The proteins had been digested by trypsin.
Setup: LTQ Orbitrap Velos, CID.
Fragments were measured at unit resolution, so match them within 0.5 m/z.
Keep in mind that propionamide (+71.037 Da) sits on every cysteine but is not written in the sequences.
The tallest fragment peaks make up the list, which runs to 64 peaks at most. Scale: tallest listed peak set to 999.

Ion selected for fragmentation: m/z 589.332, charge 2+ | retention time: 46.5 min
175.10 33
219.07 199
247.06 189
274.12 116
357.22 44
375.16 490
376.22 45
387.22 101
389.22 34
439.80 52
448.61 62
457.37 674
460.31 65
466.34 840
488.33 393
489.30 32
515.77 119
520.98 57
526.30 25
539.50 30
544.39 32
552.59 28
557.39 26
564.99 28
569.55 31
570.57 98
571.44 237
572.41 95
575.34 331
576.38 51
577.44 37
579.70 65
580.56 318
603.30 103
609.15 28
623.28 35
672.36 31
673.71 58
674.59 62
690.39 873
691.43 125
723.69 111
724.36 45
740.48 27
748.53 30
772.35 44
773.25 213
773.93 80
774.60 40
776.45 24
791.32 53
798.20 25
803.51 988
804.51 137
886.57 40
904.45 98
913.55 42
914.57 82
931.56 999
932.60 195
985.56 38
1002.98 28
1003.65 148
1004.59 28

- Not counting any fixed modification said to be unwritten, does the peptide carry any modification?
  Modifications to report: none.

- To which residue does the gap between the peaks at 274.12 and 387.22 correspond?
  The two peaks differ by 113.10; this matches leucine or isoleucine (L/I), residue mass 113.08.

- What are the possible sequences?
  FVQLDSTLVR - 99%

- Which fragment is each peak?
    175.10 y1
  219.07 a2
  247.06 b2
  274.12 y2
  357.22 b3-18
  375.16 b3
  376.22 b3+i
  387.22 y3
  457.37 y8-18^2
  460.31 a4
  466.34 y8^2
  488.33 y4 or b4
  515.77 y9^2
  557.39 y5-18
  575.34 y5
  576.38 y5+i
  580.56 parent-18^2
  603.30 b5
  690.39 y6
  691.43 y6+i
  791.32 b7
  803.51 y7
  804.51 y7+i
  886.57 b8-18
  904.45 b8
  913.55 y8-18
  914.57 y8-17
  931.56 y8
  932.60 y8+i
  985.56 b9-18
  1003.65 b9
  1004.59 b9+i

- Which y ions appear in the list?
  y1, y2, y3, y5, y6, y7, y8 and y9.

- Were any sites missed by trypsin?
  No missed sites.

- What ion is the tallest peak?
  The ion at m/z 931.56 is y8, corresponding to the last 8 residues (QLDSTLVR), charge 1+.